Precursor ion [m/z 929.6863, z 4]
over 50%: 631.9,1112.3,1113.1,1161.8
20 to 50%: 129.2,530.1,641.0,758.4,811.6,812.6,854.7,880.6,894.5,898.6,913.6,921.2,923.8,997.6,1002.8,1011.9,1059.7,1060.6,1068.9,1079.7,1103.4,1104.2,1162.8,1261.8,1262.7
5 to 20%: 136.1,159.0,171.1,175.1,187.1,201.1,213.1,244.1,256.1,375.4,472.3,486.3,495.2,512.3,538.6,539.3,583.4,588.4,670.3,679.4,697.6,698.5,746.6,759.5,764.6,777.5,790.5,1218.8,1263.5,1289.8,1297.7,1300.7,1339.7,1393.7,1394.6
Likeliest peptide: TTDRSEESTSVSLVSDTDYDTQNSVSVLDAHTVR as its M+1 isotope (80%); alternatively TTDRSEESTSVSLVSDTDYDTQ[Deamidated]NSVSVLDAHTVR (5%)
Protein match: Breast cancer type 1 susceptibility protein homolog (Brca1, P48754) | Taxon: Mus musculus | Observed mass: 3714.716 Da (M+1 peak)
Interpreted peaks, assuming the first:
| m/z | ion |
|---|---|
| 136.1 | Imm-Y |
| 175.1 | y(1)+ |
| 256.1 | y(2)-H2O+ |
| 375.4 | y(3)+ |
| 495.2 | y(4)-NH3+ or b(9)-H2O++ |
| 512.3 | y(4)+ |
| 583.4 | y(5)+ |
| 641.0 | b(12)++ or y(17)+++ |
| 697.6 | b(13)++ |
| 698.5 | y(6)+ |
| 790.5 | b(15)++ |
| 811.6 | y(7)+ |
| 898.6 | b(17)++ |
| 997.6 | y(9)+ |
| 1059.7 | y(19)-H2O++ |
| 1068.9 | y(19)++ |
| 1079.7 | y(10)-NH3+ |
| 1112.3 | y(20)++ |
| 1161.8 | y(21)++ |
| 1261.8 | y(23)++ |
| 1262.7 | b(12)-H2O+ |
| 1297.7 | y(12)+ |
| 1393.7 | b(13)+ |
| 1394.6 | b(13)+ isotope |

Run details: The biological source of the sample is Mus musculus. Sample conditions: strain: TX1072 female embryonic stem cell line or derived clone; material: embryonic stem cell nuclear extract; extract: anti-FLAG immunoprecipitation, on-bead digest. The peptides come from proteins digested with trypsin. For these measurements the instrument was Orbitrap Fusion and fragmentation was done by HCD. Fragment m/z values are accurate only to about 0.5.